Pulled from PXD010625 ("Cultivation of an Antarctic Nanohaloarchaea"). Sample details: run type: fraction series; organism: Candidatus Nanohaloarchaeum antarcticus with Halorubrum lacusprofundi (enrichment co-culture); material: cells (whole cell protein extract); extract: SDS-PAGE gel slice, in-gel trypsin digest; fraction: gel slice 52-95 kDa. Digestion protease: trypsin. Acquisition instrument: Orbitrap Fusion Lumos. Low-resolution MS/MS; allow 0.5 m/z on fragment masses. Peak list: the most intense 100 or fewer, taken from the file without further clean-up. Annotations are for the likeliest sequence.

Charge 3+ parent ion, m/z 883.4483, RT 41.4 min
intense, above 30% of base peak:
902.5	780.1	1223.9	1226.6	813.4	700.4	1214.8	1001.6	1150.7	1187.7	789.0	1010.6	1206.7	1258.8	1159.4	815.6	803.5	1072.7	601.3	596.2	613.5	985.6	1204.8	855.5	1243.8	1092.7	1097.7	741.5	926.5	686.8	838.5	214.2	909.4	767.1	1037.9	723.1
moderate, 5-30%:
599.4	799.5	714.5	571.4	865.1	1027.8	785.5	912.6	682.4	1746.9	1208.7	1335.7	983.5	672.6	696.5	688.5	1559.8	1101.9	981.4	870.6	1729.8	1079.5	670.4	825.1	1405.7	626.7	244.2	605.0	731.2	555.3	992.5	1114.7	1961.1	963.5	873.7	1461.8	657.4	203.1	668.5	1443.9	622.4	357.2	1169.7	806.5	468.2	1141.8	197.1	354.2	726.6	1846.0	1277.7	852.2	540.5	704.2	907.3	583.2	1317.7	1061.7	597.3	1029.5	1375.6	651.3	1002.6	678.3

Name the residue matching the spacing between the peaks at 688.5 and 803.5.
The difference is 115.0, which corresponds to aspartate (D), residue mass 115.0.

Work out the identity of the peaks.
203.1: y2 +LA, 688.5: y6, 803.5: y7 +D, 902.5: y8 +V, 1001.6: y9 +V, 1072.7: y10 +A, 1187.7: y11 +D, 1258.8: y12 +A, 1405.7: y13 +F, 855.5: b8, 926.5: b9 +A, 1114.7: b11 +TS, 1243.8: b12 +E, 622.4: b12^2+, 1461.8: b14 +FA, 789.0: b15^2+ +D, 1746.9: b17 +AV, 1846.0: b18 +V, 1961.1: b19 +D, 981.4: b19^2+, 1101.9: b21^2+ +KI, 1159.4: b22^2+ +D, 1223.9: b23^2+ +E, 670.4: y6-18, 785.5: y7-18, 983.5: y9-18, 1169.7: y11-18, 354.2: b3-17, 468.2: b5-17, 838.5: b8-17, 1010.6: b10-17, 613.5: b12-18^2+, 1559.8: b15-17, 780.1: b15-18^2+, 815.6: b16-18^2+, 865.1: b17-18^2+, 1092.7: b21-18^2+, 1214.8: b23-18^2+, 214.2: a2, 714.5: a7, 1002.6: y9 M+1

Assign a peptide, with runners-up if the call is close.
QIEGGEKLATSEFADAVVDKIDELA, 99%